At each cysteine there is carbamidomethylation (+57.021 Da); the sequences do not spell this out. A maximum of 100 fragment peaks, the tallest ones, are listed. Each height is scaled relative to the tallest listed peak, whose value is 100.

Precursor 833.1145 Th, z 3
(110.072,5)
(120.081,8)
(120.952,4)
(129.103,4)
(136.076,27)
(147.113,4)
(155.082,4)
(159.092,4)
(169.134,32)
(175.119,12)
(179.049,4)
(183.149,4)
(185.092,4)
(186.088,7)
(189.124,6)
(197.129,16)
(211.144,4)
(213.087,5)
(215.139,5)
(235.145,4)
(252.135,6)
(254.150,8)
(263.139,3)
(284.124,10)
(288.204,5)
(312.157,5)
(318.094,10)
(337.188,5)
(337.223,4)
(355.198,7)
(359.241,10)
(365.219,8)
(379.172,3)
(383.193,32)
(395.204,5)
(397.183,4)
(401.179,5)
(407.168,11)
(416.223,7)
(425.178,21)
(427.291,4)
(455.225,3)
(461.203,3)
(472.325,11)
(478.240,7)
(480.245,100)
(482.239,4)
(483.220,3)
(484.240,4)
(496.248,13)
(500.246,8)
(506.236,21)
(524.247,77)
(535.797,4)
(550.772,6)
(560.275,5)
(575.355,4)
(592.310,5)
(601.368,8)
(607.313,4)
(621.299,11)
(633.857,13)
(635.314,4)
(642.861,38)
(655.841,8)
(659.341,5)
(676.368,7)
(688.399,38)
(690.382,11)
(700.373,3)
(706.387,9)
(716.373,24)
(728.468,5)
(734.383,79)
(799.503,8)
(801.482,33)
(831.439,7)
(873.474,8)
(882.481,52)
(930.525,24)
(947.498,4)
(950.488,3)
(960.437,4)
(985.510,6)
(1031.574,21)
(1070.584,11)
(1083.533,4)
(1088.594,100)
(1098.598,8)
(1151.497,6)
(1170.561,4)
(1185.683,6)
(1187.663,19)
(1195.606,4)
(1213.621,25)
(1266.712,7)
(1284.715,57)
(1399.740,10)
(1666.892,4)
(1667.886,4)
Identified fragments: 175.12 = y1, 288.20 = y2, 359.24 = y3, 472.33 = y4, 601.37 = y5, 688.40 = y6, 801.48 = y7, 930.53 = y8, 1031.57 = y9, 1088.59 = y10, 1187.66 = y11, 1284.72 = y12, 642.86 = y12^2+, 1399.74 = y13, 700.37 = y13^2+, 1666.89 = y16, 882.48 = y17^2+, 425.18 = b4, 524.25 = b5, 621.30 = b6, 734.38 = b7, 831.44 = b8, 416.22 = b8^2+, 985.51 = b10, 1098.60 = b11, 1213.62 = b12, 607.31 = b12^2+, 655.84 = b13^2+, 1070.58 = y10-18, 535.80 = y10-18^2+, 1266.71 = y12-18, 633.86 = y12-18^2+, 873.47 = y17-18^2+, 213.09 = b2-18, 407.17 = b4-18, 506.24 = b5-18, 716.37 = b7-18, 1195.61 = b12-18, 397.18 = a4, 496.25 = a5, 706.39 = a7, 155.08 = internal-PG, 169.13 = internal-VP-28, 183.15 = internal-PI-28, 197.13 = internal-VP, 211.14 = internal-PI, 252.14 = internal-PPG, 254.15 = internal-PVG, 312.16 = internal-DPV, 355.20 = internal-PVGT, 365.22 = internal-IPPG, 383.19 = internal-PGLD, 395.20 = internal-TGHV, 480.25 = internal-PPGLD, 484.24 = internal-PVGTE, 575.36 = internal-PIPPGL, 110.07 = immonium H, 1667.89 = y16 13C
Sequence: ETGHVPIPPGLDPVGTELSELALR
Est. probability: 0.99
Runners-up: none close
Calculated monoisotopic mass: 2496.3224 Da
Explained intensity: 82%
From protein: T-complex protein 11-like protein 1 (LOC116304231, A0A6P8IUB7)

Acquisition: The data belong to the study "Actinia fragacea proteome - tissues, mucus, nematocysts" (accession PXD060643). Sample: Actinia fragacea. The digestion used trypsin. These are HCD spectra acquired on Q Exactive HF.